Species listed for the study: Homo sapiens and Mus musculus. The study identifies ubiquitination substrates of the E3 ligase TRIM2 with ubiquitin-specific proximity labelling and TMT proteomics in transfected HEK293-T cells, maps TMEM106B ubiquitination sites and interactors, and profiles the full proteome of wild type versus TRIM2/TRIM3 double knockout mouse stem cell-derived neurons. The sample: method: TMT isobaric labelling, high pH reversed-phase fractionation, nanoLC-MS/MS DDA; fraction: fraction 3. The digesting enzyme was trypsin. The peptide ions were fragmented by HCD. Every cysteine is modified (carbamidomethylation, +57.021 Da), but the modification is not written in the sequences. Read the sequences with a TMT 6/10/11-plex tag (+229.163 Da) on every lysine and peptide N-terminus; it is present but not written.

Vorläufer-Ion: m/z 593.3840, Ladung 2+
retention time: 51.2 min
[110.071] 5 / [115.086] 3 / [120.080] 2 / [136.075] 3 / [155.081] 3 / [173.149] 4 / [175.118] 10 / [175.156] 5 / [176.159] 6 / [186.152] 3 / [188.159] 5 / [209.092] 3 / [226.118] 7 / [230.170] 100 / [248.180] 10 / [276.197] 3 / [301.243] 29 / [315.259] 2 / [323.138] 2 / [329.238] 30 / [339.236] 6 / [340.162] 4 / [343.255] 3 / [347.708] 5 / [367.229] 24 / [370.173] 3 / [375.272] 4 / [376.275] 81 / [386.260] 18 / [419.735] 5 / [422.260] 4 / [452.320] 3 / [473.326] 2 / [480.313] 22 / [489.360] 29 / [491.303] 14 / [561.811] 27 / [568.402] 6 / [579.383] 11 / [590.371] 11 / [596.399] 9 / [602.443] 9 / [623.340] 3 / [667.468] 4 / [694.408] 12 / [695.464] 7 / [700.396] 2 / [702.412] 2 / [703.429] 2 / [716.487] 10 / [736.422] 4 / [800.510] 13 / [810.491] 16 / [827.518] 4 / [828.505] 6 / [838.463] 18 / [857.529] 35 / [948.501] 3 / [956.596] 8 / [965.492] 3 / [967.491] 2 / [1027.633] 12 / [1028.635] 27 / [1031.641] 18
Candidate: VGPLVDK
Assignment confidence: 0.90
Alternatives: none
Formula: C49[13C]8H98N10[15N]2O14
Error: -0.0 ppm
Matched intensity: 50%
Neutral mass: 1184.753 Da
Explained peaks: 376.28 y1, 491.30 y2, 590.37 y3, 800.51 y5, 857.53 y6, 329.24 b1, 386.26 b2, 596.40 b4, 695.46 b5, 810.49 b6, 301.24 a1, 568.40 a4, 667.47 a5, 230.17 intact tag